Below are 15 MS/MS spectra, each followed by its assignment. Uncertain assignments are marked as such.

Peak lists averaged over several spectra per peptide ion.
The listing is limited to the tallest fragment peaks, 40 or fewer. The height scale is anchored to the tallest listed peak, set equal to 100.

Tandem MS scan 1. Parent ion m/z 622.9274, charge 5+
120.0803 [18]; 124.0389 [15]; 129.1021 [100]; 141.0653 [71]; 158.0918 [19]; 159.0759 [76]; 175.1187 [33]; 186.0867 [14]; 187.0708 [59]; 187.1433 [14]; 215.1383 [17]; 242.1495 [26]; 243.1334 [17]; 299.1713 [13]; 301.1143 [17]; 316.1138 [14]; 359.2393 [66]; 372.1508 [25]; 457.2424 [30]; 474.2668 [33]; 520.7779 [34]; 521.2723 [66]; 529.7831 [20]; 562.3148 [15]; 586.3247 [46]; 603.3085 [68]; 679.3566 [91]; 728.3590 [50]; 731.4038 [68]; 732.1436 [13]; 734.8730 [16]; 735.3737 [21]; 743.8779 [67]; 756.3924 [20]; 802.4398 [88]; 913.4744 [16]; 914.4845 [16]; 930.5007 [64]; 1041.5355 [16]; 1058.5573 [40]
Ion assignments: [(175.1187, "y1 +R"), (359.2393, "y3 +LA"), (474.2668, "y4 +D"), (603.3085, "y5 +E"), (731.4038, "y6 +K"), (802.4398, "y7 +A"), (930.5007, "y8 +Q"), (1058.5573, "y9 +Q"), (529.7831, "y9^2"), (586.3247, "y10^2 +L"), (679.3566, "y12^2 +DA"), (743.8779, "y13^2 +E"), (187.0708, "b2 +GE"), (301.1143, "b3 +N"), (372.1508, "b4 +A"), (728.3590, "b7 +LKD"), (1041.5355, "b10 +AKN"), (521.2723, "b10^2"), (756.3924, "b14^2"), (158.0918, "y1-NH3"), (457.2424, "y4-NH3"), (913.4744, "y8-NH3"), (520.7779, "y9-H2O^2"), (734.8730, "y13-H2O^2"), (159.0759, "a2"), (186.0867, "int. NA"), (215.1383, "int. LE-CO"), (242.1495, "int. LQ"), (243.1334, "int. LE"), (299.1713, "int. NAL"), (316.1138, "int. EDA"), (735.3737, "y13-H2O^2 iso1"), (914.4845, "y8-NH3 iso1")]
Plausible peptides:
1. GENALKDAKNKLNDLEDALQQAKEDLAR	0.99

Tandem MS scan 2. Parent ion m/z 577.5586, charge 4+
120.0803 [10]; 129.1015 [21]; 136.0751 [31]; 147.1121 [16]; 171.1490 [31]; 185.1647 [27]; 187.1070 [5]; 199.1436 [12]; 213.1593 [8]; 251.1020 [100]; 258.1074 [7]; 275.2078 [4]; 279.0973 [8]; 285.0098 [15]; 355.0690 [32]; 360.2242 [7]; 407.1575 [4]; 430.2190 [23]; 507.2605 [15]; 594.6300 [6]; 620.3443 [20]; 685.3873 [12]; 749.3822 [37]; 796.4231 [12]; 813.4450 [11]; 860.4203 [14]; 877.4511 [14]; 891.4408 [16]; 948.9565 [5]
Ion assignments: [(147.1121, "y1 +K"), (360.2242, "y3 +NV"), (507.2605, "y4 +M(+15.99)"), (620.3443, "y5 +L"), (749.3822, "y6 +E"), (877.4511, "y7 +Q"), (129.1015, "y1-H2O"), (685.3873, "y6-CH4SO"), (813.4450, "y7-CH4SO"), (860.4203, "y7-NH3"), (430.2190, "y7-H2O^2"), (407.1575, "int. DYQ"), (136.0751, "Imm-Y")]
Plausible peptides:
1. AKDDLARLLRDYQELM(+15.99)NVK	0.90

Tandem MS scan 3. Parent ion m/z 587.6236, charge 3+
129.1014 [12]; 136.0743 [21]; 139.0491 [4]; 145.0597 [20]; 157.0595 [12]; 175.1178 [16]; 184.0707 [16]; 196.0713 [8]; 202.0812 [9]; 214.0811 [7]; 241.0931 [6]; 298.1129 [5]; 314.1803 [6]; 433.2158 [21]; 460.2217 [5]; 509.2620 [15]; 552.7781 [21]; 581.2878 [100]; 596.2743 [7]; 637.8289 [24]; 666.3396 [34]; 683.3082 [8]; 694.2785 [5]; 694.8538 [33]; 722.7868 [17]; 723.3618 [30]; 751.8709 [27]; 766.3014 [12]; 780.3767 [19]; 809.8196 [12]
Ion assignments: [(175.1178, "y1 +R"), (581.2878, "y10^2"), (637.8289, "y11^2 +L"), (666.3396, "y12^2 +G"), (694.8538, "y13^2 +G"), (723.3618, "y14^2 +G"), (751.8709, "y15^2 +G"), (780.3767, "y16^2 +G"), (202.0812, "b3 +GGS"), (184.0707, "b3-H2O"), (241.0931, "b4-H2O"), (298.1129, "b5-H2O"), (145.0597, "int. GS")]
Plausible peptides:
1. GGSGGGGGLTVGDWLDSIR	0.90

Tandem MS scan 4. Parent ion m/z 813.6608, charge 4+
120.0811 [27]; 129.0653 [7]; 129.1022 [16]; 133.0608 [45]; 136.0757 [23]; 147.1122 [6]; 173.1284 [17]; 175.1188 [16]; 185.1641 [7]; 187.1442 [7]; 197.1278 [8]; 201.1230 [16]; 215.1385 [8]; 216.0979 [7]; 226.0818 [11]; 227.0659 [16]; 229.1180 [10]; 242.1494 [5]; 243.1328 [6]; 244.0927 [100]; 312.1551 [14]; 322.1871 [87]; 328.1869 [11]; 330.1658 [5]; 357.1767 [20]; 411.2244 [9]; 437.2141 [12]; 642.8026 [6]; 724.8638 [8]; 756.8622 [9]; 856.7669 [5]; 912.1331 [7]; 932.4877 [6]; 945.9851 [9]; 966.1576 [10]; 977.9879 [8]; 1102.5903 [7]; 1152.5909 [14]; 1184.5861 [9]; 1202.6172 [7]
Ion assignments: [(175.1188, "y1 +R"), (322.1871, "y2 +F"), (437.2141, "y3 +D"), (642.8026, "y10^2"), (756.8622, "y12^2 +ID"), (977.9879, "y16^2"), (1184.5861, "y20^2"), (856.7669, "y22^3 +TV"), (244.0927, "b2 +DQ"), (357.1767, "b3 +I"), (724.8638, "y12-CH4SO^2"), (945.9851, "y16-CH4SO^2"), (1152.5909, "y20-CH4SO^2"), (226.0818, "b2-H2O"), (227.0659, "b2-NH3"), (216.0979, "a2"), (173.1284, "int. TV-CO"), (187.1442, "int. LT-CO"), (197.1278, "int. LT-H2O"), (201.1230, "int. TV"), (215.1385, "int. LT"), (229.1180, "int. DL"), (242.1494, "int. QI"), (312.1551, "int. DLT-H2O"), (328.1869, "int. IVD"), (330.1658, "int. DLT"), (120.0811, "Imm-F")]
Plausible peptides:
1. DQIVDLTVGNNKTLLDIDNTRM(+15.99)TLDDFR	0.90

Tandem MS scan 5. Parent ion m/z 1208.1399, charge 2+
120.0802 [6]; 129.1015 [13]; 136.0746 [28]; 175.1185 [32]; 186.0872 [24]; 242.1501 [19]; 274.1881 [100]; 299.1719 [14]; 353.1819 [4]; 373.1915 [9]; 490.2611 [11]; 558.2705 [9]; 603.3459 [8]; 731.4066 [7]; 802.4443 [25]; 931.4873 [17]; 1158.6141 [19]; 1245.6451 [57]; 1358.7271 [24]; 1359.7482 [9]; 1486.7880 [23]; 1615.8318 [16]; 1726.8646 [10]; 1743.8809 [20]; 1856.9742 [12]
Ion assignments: [(175.1185, "y1 +R"), (1158.6141, "y10"), (1245.6451, "y11 +S"), (1358.7271, "y12 +L"), (1615.8318, "y14 +EK"), (1726.8646, "y15-H2O"), (1359.7482, "y12 iso1")]
Plausible peptides:
1. QDLKSVEEKLSLAQEDLISNR	0.90

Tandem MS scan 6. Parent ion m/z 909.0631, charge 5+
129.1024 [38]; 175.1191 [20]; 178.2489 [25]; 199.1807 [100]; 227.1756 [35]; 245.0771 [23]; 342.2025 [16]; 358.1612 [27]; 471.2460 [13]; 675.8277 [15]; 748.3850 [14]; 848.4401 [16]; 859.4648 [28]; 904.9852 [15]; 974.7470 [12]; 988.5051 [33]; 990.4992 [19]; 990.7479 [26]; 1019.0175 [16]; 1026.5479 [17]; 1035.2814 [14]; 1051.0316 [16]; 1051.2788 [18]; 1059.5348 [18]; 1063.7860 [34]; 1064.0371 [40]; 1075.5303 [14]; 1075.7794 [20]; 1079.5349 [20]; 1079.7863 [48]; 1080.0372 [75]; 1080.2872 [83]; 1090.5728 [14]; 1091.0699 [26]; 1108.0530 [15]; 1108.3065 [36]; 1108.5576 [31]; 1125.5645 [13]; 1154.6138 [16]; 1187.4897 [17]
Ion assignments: [(175.1191, "y1 +R"), (859.4648, "y7"), (988.5051, "y8 +E"), (1125.5645, "y9 +H"), (748.3850, "y12^2 +KQN"), (848.4401, "y14^2 +SL"), (904.9852, "y15^2 +L"), (1090.5728, "y18^2 +EEL"), (1154.6138, "y19^2 +K"), (227.1756, "b2 +IL"), (342.2025, "b3 +D"), (471.2460, "b4 +E"), (675.8277, "y11-NH3^2"), (199.1807, "a2"), (358.1612, "int. LDE"), (1091.0699, "y18^2 iso1")]
Plausible peptides:
1. ILDELTLC(+57.02)RSDLEAQM(+15.99)ESLKEELLSLKQNHEQEVNTLR	0.90

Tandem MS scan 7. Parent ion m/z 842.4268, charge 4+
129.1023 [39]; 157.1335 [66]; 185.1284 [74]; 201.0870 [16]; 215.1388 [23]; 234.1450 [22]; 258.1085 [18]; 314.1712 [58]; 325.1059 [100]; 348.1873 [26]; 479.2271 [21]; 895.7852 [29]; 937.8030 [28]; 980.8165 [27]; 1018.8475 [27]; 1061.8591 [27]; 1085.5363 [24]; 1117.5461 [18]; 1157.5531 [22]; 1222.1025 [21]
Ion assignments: [(234.1450, "y2 +SK"), (348.1873, "y3 +N"), (479.2271, "y4 +M"), (1157.5531, "y19^2"), (937.8030, "y24^3"), (980.8165, "y25^3 +E"), (185.1284, "b2 +LA"), (314.1712, "b3 +E"), (129.1023, "y1-H2O"), (157.1335, "a2"), (201.0870, "int. AE"), (258.1085, "int. QE")]
Plausible peptides:
1. LAELEGALQKAKQDMAC(+57.02)LIREYQEVMNSK	0.90

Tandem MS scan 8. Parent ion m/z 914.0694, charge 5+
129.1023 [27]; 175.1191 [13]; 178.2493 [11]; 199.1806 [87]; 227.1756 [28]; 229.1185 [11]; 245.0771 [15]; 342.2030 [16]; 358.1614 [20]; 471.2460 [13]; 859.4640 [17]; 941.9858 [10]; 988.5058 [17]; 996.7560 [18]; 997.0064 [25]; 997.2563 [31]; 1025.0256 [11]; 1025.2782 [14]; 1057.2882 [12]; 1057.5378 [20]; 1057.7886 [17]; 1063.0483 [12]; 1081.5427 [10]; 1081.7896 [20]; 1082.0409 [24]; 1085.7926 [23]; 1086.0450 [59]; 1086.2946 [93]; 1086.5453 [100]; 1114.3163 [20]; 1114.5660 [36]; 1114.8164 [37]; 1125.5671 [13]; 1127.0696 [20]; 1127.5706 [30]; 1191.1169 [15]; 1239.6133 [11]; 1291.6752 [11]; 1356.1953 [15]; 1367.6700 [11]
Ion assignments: [(175.1191, "y1 +R"), (859.4640, "y7"), (988.5058, "y8 +E"), (1125.5671, "y9 +H"), (1239.6133, "y10 +N"), (1367.6700, "y11 +Q"), (1127.0696, "y18^2"), (1191.1169, "y19^2 +K"), (227.1756, "b2 +IL"), (342.2030, "b3 +D"), (471.2460, "b4 +E"), (199.1806, "a2"), (358.1614, "int. LDE"), (1127.5706, "y18^2 iso1")]
Plausible peptides:
1. ILDELTLC(+57.02)RSDLEAQVESLKEELLC(+57.02)LKQNHEQEVNTLR	0.90

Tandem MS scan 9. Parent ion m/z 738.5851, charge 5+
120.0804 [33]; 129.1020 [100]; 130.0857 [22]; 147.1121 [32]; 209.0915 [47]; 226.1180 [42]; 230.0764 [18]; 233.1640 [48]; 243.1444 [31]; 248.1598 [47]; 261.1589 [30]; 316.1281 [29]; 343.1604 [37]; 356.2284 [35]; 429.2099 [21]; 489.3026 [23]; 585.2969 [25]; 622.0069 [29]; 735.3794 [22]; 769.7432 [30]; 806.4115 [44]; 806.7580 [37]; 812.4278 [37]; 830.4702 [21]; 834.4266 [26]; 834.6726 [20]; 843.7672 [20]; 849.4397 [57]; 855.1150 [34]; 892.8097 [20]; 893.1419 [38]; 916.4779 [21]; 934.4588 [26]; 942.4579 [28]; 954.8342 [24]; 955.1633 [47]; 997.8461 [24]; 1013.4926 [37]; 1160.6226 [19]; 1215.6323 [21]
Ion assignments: [(147.1121, "y1 +K"), (248.1598, "y2 +T"), (735.3794, "y6"), (622.0069, "y15^3"), (769.7432, "y19^3"), (812.4278, "y20^3 +Q"), (855.1150, "y21^3 +Q"), (892.8097, "y22^3 +L"), (916.4779, "y23^3 +A"), (954.8342, "y24^3 +D"), (997.8461, "y25^3 +E"), (243.1444, "b2 +NK"), (356.2284, "b3 +L"), (585.2969, "b5 +ND"), (942.4579, "b8 +LED"), (1013.4926, "b9 +A"), (129.1020, "y1-H2O"), (130.0857, "y1-NH3"), (226.1180, "b2-NH3"), (230.0764, "int. ND"), (343.1604, "int. LND"), (893.1419, "y22^3 iso1"), (955.1633, "y24^3 iso1")]
Plausible peptides:
1. NKLNDLEDALQQAKEDLARLLRDYQELMNTK	0.90

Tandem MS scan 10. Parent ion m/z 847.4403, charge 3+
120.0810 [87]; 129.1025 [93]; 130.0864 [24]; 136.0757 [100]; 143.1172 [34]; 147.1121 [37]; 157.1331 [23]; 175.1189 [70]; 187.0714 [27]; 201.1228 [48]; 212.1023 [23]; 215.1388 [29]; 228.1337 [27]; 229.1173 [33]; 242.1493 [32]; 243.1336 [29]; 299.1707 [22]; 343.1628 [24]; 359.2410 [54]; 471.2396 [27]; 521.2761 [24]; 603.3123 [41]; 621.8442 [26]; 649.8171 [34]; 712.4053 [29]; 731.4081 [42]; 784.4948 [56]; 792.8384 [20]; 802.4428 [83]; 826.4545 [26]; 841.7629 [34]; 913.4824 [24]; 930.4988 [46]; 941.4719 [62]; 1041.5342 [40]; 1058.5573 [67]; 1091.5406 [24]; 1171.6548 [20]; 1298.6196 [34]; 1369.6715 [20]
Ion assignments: [(175.1189, "y1 +R"), (359.2410, "y3 +LA"), (603.3123, "y5 +ED"), (731.4081, "y6 +K"), (802.4428, "y7 +A"), (930.4988, "y8 +Q"), (1058.5573, "y9 +Q"), (1171.6548, "y10 +L"), (621.8442, "y11^2 +A"), (187.0714, "b2 +DA"), (1298.6196, "b11"), (649.8171, "b11^2"), (1369.6715, "b12 +A"), (1091.5406, "b19^2"), (913.4824, "y8-NH3"), (1041.5342, "y9-NH3"), (521.2761, "y9-NH3^2"), (841.7629, "precursor-NH3^3"), (201.1228, "int. DL-CO"), (215.1388, "int. LE-CO"), (228.1337, "int. LN"), (229.1173, "int. DL"), (242.1493, "int. LQ"), (243.1336, "int. LE"), (343.1628, "int. LND")]
Plausible peptides:
1. DARNKLNDLEEALQQAKEDLAR	0.99

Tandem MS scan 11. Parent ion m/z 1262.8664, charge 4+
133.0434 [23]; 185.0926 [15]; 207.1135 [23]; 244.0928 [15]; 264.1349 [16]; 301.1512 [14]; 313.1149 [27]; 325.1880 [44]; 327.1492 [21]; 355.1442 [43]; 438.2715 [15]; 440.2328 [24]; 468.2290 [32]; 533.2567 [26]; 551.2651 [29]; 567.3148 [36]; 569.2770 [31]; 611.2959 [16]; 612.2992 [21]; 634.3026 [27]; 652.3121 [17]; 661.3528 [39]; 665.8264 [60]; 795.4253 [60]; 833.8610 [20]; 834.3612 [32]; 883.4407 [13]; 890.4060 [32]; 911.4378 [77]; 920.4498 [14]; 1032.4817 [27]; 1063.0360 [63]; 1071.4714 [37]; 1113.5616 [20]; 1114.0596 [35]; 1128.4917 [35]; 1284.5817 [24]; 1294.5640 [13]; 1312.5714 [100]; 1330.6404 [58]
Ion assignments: [(533.2567, "y4"), (661.3528, "y5 +K"), (920.4498, "y7 +C(+57.02)V"), (1330.6404, "y11"), (665.8264, "y11^2"), (1063.0360, "y18^2"), (1113.5616, "y19^2 +T"), (611.2959, "b5"), (911.4378, "b9"), (1071.4714, "b10 +C(+57.02)"), (1128.4917, "b11 +G"), (1312.5714, "b13 +PS"), (833.8610, "b16^2 +PPC(+57.02)"), (890.4060, "b17^2 +I"), (1294.5640, "b13-H2O"), (1032.4817, "b20-NH3^2"), (207.1135, "a2"), (264.1349, "a3"), (883.4407, "a9"), (1284.5817, "a13"), (185.0926, "int. PS"), (244.0928, "int. NE"), (301.1512, "int. SVN"), (325.1880, "int. PLN"), (355.1442, "int. PPC(+57.02)"), (438.2715, "int. PLNL"), (468.2290, "int. PPC(+57.02)I"), (567.3148, "int. PLNLE"), (569.2770, "int. PPC(+57.02)IT"), (652.3121, "int. PSPPC(+57.02)I"), (133.0434, "Imm-C(cam)"), (834.3612, "b16^2 iso1"), (1114.0596, "y19^2 iso1")]
Plausible peptides:
1. SFGYRSGGVC(+57.02)GPSPPC(+57.02)ITTVSVNESLLTPLNLEIDPNAQC(+57.02)VKQEEK	0.90

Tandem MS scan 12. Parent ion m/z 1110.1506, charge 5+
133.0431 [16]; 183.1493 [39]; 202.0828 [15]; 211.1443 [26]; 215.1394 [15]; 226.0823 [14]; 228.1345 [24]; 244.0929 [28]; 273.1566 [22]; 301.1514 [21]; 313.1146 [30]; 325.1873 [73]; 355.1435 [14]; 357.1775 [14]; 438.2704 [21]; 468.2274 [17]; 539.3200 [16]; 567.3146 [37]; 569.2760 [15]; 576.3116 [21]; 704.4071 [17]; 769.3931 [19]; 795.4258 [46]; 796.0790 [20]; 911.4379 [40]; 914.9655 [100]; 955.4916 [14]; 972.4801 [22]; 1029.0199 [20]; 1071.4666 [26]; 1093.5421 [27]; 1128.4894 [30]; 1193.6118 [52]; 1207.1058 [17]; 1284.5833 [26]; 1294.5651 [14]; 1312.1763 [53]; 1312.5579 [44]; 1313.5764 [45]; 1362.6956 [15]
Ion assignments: [(914.9655, "y15^2"), (972.4801, "y16^2 +D"), (1029.0199, "y17^2 +I"), (1093.5421, "y18^2 +E"), (1207.1058, "y20^2 +NL"), (1312.1763, "y22^2 +PL"), (1362.6956, "y23^2 +T"), (911.4379, "b9"), (1071.4666, "b10 +C(+57.02)"), (1128.4894, "b11 +G"), (1294.5651, "b13-H2O"), (202.0828, "int. SGG"), (301.1514, "int. SVN"), (325.1873, "int. PLN"), (355.1435, "int. PPC(+57.02)"), (357.1775, "int. NLE"), (438.2704, "int. PLNL"), (468.2274, "int. PPC(+57.02)I"), (567.3146, "int. PLNLE"), (569.2760, "int. PPC(+57.02)IT"), (133.0431, "Imm-C(cam)")]
Plausible peptides:
1. SFGYRSGGVC(+57.02)GPSPPC(+57.02)ITTVSVNESLLTPLNLEIDPNAQC(+57.02)VKQEEKEQIK	0.60

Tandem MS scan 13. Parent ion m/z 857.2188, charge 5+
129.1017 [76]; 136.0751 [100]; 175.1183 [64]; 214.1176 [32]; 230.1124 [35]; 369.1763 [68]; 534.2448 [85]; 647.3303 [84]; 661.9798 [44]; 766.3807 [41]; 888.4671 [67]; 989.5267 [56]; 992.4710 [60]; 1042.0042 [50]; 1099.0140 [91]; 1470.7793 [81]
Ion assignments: [(175.1183, "y1 +R"), (534.2448, "y4 +NNM"), (647.3303, "y5 +L"), (888.4671, "y7 +QL"), (989.5267, "y8 +T"), (1470.7793, "y13"), (992.4710, "b17^2"), (661.9798, "b17^3"), (1042.0042, "b18^2 +V"), (1099.0140, "b19^2 +N"), (214.1176, "int. NV"), (230.1124, "int. TQ"), (369.1763, "int. PGVD")]
Plausible peptides:
1. KNHEEEMKDLRNVSTGDVNVEMNAAPGVDLTQLLNNMR	0.60

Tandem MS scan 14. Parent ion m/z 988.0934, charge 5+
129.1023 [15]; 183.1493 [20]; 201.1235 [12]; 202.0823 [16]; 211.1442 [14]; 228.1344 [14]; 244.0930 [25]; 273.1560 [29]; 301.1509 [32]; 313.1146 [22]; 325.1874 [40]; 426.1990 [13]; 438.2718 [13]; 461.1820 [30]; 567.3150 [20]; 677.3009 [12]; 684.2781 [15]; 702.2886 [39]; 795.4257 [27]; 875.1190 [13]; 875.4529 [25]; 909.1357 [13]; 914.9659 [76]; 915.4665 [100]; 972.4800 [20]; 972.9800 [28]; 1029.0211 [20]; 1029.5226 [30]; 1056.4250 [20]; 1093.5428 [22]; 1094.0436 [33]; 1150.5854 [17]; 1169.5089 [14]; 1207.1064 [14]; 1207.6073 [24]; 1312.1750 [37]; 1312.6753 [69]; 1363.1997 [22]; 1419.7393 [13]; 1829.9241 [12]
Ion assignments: [(914.9659, "y15^2"), (972.4800, "y16^2 +D"), (1029.0211, "y17^2 +I"), (1093.5428, "y18^2 +E"), (1207.1064, "y20^2 +NL"), (1312.1750, "y22^2 +PL"), (875.1190, "y22^3"), (202.0823, "b3 +SGG"), (301.1509, "b4 +V"), (461.1820, "b5 +C(+57.02)"), (702.2886, "b8 +GPS"), (1056.4250, "b11 +PPC(+57.02)"), (1169.5089, "b12 +I"), (129.1023, "y1-H2O"), (684.2781, "b8-H2O"), (273.1560, "a4"), (325.1874, "int. PLN"), (438.2718, "int. PLNL"), (567.3150, "int. PLNLE"), (875.4529, "y22^3 iso1"), (915.4665, "y15^2 iso1"), (972.9800, "y16^2 iso1"), (1029.5226, "y17^2 iso1"), (1094.0436, "y18^2 iso1"), (1207.6073, "y20^2 iso1"), (1312.6753, "y22^2 iso1")]
Plausible peptides:
1. SGGVC(+57.02)GPSPPC(+57.02)ITTVSVNESLLTPLNLEIDPNAQC(+57.02)VKQEEKEQIK	0.90

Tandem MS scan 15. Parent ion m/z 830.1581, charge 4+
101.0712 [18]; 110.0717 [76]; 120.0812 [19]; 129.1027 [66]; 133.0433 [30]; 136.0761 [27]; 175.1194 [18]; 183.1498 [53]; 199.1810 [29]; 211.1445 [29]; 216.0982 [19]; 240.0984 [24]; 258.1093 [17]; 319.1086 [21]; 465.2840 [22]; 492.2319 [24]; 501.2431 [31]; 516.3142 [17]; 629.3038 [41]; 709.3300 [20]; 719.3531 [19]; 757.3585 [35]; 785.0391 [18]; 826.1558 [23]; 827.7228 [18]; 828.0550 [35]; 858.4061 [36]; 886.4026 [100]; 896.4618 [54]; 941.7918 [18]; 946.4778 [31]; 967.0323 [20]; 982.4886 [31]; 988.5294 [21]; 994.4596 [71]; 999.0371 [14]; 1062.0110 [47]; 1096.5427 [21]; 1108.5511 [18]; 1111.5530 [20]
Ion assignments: [(516.3142, "y4"), (988.5294, "y8"), (946.4778, "y15^2"), (1062.0110, "y17^2 +C(+57.02)A"), (1111.5530, "y18^2 +V"), (982.4886, "y24^3"), (501.2431, "b4"), (629.3038, "b5 +Q"), (757.3585, "b6 +Q"), (886.4026, "b7 +E"), (492.2319, "b8^2 +P"), (1096.5427, "b9 +L"), (129.1027, "y1-H2O"), (858.4061, "a7"), (319.1086, "int. C(+57.02)AS"), (101.0712, "Imm-Q"), (120.0812, "Imm-F"), (133.0433, "Imm-C(cam)"), (136.0761, "Imm-Y")]
Plausible peptides:
1. ERSQQQEPLVC(+57.02)ASYQSYFKTIEELQQK	0.90

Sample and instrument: Source species: Homo sapiens. The experiment used HCD for fragmentation.